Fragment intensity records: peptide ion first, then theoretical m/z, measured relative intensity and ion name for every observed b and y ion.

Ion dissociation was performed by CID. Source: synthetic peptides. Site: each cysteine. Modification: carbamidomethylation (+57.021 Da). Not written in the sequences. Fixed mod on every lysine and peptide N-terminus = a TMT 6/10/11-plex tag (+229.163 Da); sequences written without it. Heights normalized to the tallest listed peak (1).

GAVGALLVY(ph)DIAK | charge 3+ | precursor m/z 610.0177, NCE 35
(280.702 0.06) = y3(2+)
(358.229 0.02) = b2
(376.276 1.00) = y1
(447.313 0.94) = y2
(457.297 0.03) = b3
(509.265 0.11) = y6(2+)
(514.319 0.03) = b4
(560.397 0.16) = y3
(565.807 0.14) = y7(2+)
(585.356 0.14) = b5
(657.867 0.02) = y9(2+)
(675.424 0.09) = y4
(698.440 0.19) = b6
(735.912 0.02) = y11(2+)
(811.524 0.22) = b7
(910.592 0.08) = b8
(918.453 0.12) = y5
(1017.522 0.03) = y6
(1268.649 0.16) = b10

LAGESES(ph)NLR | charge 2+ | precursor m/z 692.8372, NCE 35
(288.203 0.10) = y2
(343.254 0.33) = b1
(349.647 0.02) = y5(2+)
(393.163 0.05) = y6(2+)
(402.246 0.61) = y3
(414.291 0.23) = b2
(457.684 0.03) = y7(2+)
(471.313 0.31) = b3
(486.195 0.03) = y8(2+)
(569.244 0.37) = y4
(600.355 1.00) = b4
(687.387 0.10) = b5
(698.287 0.01) = y5
(785.319 0.26) = y6
(816.430 0.45) = b6
(914.362 0.05) = y7
(971.383 0.14) = y8
(983.428 0.07) = b7
(1042.420 0.27) = y9
(1097.471 0.01) = b8
(1210.555 0.21) = b9

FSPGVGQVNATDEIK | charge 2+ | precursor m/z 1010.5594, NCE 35
(376.276 0.53) = y1
(377.239 0.34) = b1
(464.271 0.49) = b2
(489.360 0.24) = y2
(510.282 0.01) = y7(2+)
(559.816 0.05) = y8(2+)
(618.345 1.00) = b4
(652.356 0.02) = y10(2+)
(701.891 0.03) = y11(2+)
(717.413 0.33) = b5
(730.401 0.03) = y12(2+)
(733.429 0.22) = y4
(774.435 0.12) = b6
(778.928 0.53) = y13(2+)
(822.444 0.23) = y14(2+)
(834.477 0.28) = y5
(902.493 0.31) = b7
(905.514 0.27) = y6
(1019.557 0.28) = y7
(1115.605 0.19) = b9
(1118.625 0.24) = y8
(1186.642 0.12) = b10
(1246.684 0.07) = y9
(1287.689 0.15) = b11
(1303.706 0.55) = y10
(1402.774 1.00) = y11
(1459.795 0.15) = y12
(1531.759 0.26) = b13
(1556.848 0.78) = y13
(1643.880 0.24) = y14
(1644.843 0.41) = b14

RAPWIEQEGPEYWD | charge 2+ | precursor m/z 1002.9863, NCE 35
(386.271 0.07) = b1
(457.308 0.05) = b2
(483.187 0.01) = y3
(555.817 0.04) = b7(2+)
(620.338 0.14) = b8(2+)
(648.849 0.10) = b9(2+)
(697.375 0.08) = b10(2+)
(709.283 0.05) = y5
(740.440 0.09) = b4
(761.896 1.00) = b11(2+)
(766.304 0.08) = y6
(843.428 0.81) = b12(2+)
(853.525 0.18) = b5
(895.347 0.03) = y7
(936.468 0.32) = b13(2+)
(982.567 0.25) = b6
(1023.405 0.02) = y8
(1110.626 0.13) = b7
(1152.448 0.02) = y9
(1239.668 0.39) = b8
(1265.532 0.01) = y10
(1296.690 0.14) = b9
(1522.785 0.06) = b11
(1548.664 0.03) = y12
(1619.701 0.02) = y13
(1685.849 0.06) = b12

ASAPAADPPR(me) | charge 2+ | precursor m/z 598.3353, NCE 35
(189.135 0.06) = y1
(383.240 0.77) = y3
(459.276 0.04) = b3
(569.304 0.01) = y5
(737.394 0.01) = y7
(813.430 1.00) = b7

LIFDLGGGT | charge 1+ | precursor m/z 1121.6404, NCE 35
(343.254 0.04) = b1
(456.338 0.14) = b2
(519.241 0.01) = y6
(603.407 0.20) = b3
(666.309 0.02) = y7
(718.434 1.00) = b4
(779.393 0.02) = y8
(831.518 0.27) = b5
(888.539 0.14) = b6
(945.561 0.14) = b7
(1002.582 0.41) = b8

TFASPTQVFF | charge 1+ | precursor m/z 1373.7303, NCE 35
(478.286 0.08) = b2
(549.323 0.17) = b3
(636.355 0.37) = b4
(738.382 0.04) = y6
(825.414 0.02) = y7
(834.456 0.10) = b6
(962.514 0.66) = b7
(1043.520 0.07) = y9
(1061.583 1.00) = b8
(1208.651 0.75) = b9

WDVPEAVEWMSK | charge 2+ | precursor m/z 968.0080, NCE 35
(376.276 0.04) = y1
(416.250 0.10) = b1
(463.308 0.11) = y2
(531.276 1.00) = b2
(594.348 0.08) = y3
(630.345 0.49) = b3
(780.428 0.20) = y4
(856.440 0.10) = b5
(909.470 0.15) = y5
(927.477 0.08) = b6
(1008.539 0.07) = y6
(1026.546 0.09) = b7
(1079.576 0.12) = y7
(1155.588 0.13) = b8
(1208.618 0.03) = y8
(1305.671 0.88) = y9
(1341.668 0.05) = b9
(1404.740 0.43) = y10
(1472.708 0.06) = b10
(1519.766 0.13) = y11
(1559.740 0.02) = b11